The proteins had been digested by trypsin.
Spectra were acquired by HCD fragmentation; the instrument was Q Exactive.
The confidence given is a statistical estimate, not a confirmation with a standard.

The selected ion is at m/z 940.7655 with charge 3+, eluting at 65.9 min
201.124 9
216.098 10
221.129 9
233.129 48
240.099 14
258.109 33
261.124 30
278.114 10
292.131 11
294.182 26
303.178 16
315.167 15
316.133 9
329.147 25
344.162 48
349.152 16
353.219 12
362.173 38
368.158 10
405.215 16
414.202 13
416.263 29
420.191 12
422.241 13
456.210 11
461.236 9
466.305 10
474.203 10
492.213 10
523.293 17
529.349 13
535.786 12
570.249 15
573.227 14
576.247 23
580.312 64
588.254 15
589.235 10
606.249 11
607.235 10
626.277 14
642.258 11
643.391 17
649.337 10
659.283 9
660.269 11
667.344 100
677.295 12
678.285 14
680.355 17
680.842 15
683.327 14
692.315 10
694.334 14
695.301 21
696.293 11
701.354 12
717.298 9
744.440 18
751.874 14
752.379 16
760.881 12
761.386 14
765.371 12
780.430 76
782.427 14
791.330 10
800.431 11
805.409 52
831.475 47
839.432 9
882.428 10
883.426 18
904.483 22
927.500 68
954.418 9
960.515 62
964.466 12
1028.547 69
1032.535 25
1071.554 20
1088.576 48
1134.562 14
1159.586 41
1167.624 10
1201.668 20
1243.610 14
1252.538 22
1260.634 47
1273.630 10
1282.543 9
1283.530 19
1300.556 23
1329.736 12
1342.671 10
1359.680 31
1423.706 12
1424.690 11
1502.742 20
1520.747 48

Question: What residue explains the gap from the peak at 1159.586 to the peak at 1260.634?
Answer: Peak-to-peak difference 101.048; matches threonine (T), residue mass 101.048.

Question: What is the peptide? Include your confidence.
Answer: STSAYNAGYQAGEPYTMTFLSGTQFK
Probability correct: 0.99

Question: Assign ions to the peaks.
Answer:
294.182 → y2
422.241 → y3
523.293 → y4
580.312 → y5
667.344 → y6
780.430 → y7
927.500 → y8
1028.547 → y9
1159.586 → y10
1260.634 → y11
1423.706 → y12
1520.747 → y13
760.881 → y13^2
695.301 → b7
1300.556 → b13
405.215 → y3-17
649.337 → y6-18
1243.610 → y11-17
1502.742 → y13-18
751.874 → y13-18^2
258.109 → b3-18
329.147 → b4-18
492.213 → b5-18
606.249 → b6-18
607.235 → b6-17
677.295 → b7-18
1282.543 → b13-18
1283.530 → b13-17
201.124 → internal LS
233.129 → internal PY-28
261.124 → internal PY
278.114 → internal YN
292.131 → internal YQ
344.162 → internal PYT-18
349.152 → internal AYN
362.173 → internal PYT
420.191 → internal AYNA
752.379 → y13-18^2 isotope
761.386 → y13^2 isotope
Likely interfering peptide: SGGGSLEIVVSETGWPTEGAVGTSVENAK, charge 3, m/z 940.13; its peaks: y4 461.236, b8 701.354, y8 805.409, y9 904.483, y11 1032.535, b14 1273.630, y14 1359.680